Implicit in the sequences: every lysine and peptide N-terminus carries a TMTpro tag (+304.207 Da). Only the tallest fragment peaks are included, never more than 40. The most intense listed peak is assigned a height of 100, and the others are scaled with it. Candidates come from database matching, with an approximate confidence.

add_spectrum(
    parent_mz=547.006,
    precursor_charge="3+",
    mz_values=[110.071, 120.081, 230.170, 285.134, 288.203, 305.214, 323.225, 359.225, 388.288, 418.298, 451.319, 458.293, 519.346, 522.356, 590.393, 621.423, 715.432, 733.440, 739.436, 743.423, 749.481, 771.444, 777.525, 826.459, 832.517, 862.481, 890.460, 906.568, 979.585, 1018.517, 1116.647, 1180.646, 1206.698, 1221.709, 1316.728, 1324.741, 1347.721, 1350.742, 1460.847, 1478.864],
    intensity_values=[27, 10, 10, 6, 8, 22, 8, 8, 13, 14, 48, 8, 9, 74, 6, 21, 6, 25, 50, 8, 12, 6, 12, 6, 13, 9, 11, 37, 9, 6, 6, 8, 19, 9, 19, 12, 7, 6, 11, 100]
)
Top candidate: LTVDEAVRK
Match confidence: firm, 98%
Theoretical neutral mass: 1637.9962 Da; Cleavages seen: 5 of 8; Source protein: Plectin (Plec, Q9QXS1); Residues whose order the peaks leave open: V3-D4, A6-R8
Fragment ions: y1 at 451.319 | y5 at 906.568 | b4 at 733.440 | intact tag at 305.214 | b1 at 418.298 | y4 at 777.525 | b5 at 862.481 | b2 at 519.346 | y8 at 1221.709 | y2-NH3 at 590.393 | b4-H2O at 715.432

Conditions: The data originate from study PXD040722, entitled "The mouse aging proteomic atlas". Sample species: Mus musculus. Recorded for this sample: strain: C57BL/6J; genotype: wild type; mixed in run: ages 6, 15, 24 and 30 months. The proteins underwent trypsin digestion. Instrument: Orbitrap Fusion Lumos.